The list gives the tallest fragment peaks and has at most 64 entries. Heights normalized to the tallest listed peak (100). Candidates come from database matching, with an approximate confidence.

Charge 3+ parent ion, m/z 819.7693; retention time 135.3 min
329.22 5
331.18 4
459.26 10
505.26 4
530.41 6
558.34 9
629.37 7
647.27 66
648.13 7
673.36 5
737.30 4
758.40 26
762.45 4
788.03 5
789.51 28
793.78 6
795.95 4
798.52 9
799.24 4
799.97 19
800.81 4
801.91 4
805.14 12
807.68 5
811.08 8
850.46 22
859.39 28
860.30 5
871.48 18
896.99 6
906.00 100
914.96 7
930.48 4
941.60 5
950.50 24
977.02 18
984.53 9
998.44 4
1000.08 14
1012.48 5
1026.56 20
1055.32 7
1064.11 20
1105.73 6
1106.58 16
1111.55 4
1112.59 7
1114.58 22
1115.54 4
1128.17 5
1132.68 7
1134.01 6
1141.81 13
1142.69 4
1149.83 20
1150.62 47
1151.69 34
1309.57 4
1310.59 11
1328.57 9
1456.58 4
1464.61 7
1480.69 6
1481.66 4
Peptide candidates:
#1 (+229.16)-TQVAELLQGC(+57.02)LRPDAAVC(+57.02)AR [0.99]
Formula: C100[13C]4H178N31[15N]O32S2
Explained intensity: 62%
Bond coverage: 14 of 19
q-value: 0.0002
Species: Homo sapiens
Residues the ladder does not order: G9-R12, A19-R20
Fragment matches: 505.26 -> y4, 647.27 -> y6, 762.45 -> y7, 859.39 -> y8, 673.36 -> y12^2, 737.30 -> y13^2, 793.78 -> y14^2, 850.46 -> y15^2, 914.96 -> y16^2, 950.50 -> y17^2, 1000.08 -> y18^2, 1064.11 -> y19^2, 331.18 -> b1, 459.26 -> b2, 558.34 -> b3, 629.37 -> b4, 758.40 -> b5, 871.48 -> b6, 984.53 -> b7, 1112.59 -> b8, 799.97 -> b12^2, 906.00 -> b14^2, 977.02 -> b16^2, 1026.56 -> b17^2, 1106.58 -> b18^2, 998.44 -> y9-17, 1111.55 -> y10-17, 1328.57 -> y12-17, 896.99 -> b14-18^2, 530.41 -> a3, 648.13 -> y6 13C, 860.30 -> y8 13C

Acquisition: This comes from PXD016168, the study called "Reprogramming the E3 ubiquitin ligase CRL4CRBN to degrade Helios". The sample is from Homo sapiens. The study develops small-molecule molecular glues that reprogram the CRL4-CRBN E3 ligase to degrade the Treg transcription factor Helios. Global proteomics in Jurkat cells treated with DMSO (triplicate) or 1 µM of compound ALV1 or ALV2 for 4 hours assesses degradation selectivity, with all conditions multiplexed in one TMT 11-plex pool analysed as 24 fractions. Recorded for this sample: run type: fraction series; strain: Jurkat; material: cells; health: T-cell acute lymphoblastic leukemia cell line; time: 4 hours; tmt channels: vehicle (DMSO) x3, ALV1 1 µM, ALV2 1 µM; fraction: 1. Digestion: trypsin. Instrument: Orbitrap Fusion Lumos (fragmentation by CID). Fragment m/z values are accurate only to about 0.5.